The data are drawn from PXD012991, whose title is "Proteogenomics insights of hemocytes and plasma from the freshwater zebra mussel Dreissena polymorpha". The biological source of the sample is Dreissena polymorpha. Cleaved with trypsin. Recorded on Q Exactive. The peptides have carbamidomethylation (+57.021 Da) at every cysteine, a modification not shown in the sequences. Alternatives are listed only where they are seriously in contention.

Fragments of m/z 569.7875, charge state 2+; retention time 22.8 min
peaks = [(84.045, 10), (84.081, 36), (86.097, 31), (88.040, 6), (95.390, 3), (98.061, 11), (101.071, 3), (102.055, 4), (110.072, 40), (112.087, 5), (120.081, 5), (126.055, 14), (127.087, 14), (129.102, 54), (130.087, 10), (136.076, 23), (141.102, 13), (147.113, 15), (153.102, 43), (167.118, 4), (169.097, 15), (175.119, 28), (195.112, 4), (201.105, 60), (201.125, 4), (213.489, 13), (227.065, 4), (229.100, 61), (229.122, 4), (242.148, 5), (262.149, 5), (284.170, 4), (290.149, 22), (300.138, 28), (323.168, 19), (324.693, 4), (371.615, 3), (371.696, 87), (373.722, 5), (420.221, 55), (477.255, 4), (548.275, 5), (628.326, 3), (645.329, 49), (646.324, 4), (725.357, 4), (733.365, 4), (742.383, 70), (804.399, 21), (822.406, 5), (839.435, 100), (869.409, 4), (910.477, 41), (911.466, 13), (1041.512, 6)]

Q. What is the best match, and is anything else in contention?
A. {"PMAPPPSAQSR": "99%"}

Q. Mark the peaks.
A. 84.045 -> Q-NH3 immonium, 101.071 -> Q immonium, 112.087 -> R-NH3 immonium, 141.102 -> internal AP-CO, 167.118 -> internal PP-CO, 169.097 -> internal AP, 175.119 -> y1+, 195.112 -> internal PP, 201.105 -> a2+, 229.100 -> b2+, 262.149 -> y2+, 300.138 -> b3+, 323.168 -> y6++, 371.696 -> y7++, 420.221 -> y8++, 548.275 -> y5+, 645.329 -> y6+, 725.357 -> y7-NH3+, 742.383 -> y7+, 822.406 -> y8-NH3+, 839.435 -> y8+, 910.477 -> y9+, 1041.512 -> y10+